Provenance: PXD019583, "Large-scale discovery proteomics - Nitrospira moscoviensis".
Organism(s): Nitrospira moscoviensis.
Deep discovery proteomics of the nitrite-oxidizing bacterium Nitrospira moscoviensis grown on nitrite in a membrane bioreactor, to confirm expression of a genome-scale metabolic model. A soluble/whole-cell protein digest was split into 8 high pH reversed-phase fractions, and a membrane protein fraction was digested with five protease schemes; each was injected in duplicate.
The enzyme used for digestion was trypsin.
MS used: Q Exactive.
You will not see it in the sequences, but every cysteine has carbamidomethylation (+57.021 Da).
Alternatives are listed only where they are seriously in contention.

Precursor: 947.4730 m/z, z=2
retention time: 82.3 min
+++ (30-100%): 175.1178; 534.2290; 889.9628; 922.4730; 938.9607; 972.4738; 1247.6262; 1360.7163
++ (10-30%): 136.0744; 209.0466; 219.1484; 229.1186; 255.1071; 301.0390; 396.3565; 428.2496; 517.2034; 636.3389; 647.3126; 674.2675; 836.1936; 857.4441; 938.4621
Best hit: DRFDLPLDLSGGTGFQR
ID confidence: high, 90%
PTMs: none; Mass error: -3.5 ppm; Explained intensity: 82%; Order not fixed by the main ion series: R2-D4, P6-L7, L9-Q16
Assignments: 175.1178 -> y1 | 229.1186 -> internal DL | 255.1071 -> b2-NH3 | 517.2034 -> b4-NH3 | 534.2290 -> b4 | 647.3126 -> b5 | 857.4441 -> b7 | 889.9628 -> y16++ | 922.4730 -> y9 | 938.4621 -> precursor-H2O++ | 938.9607 -> precursor-NH3++ | 972.4738 -> b8 | 1247.6262 -> y12 | 1360.7163 -> y13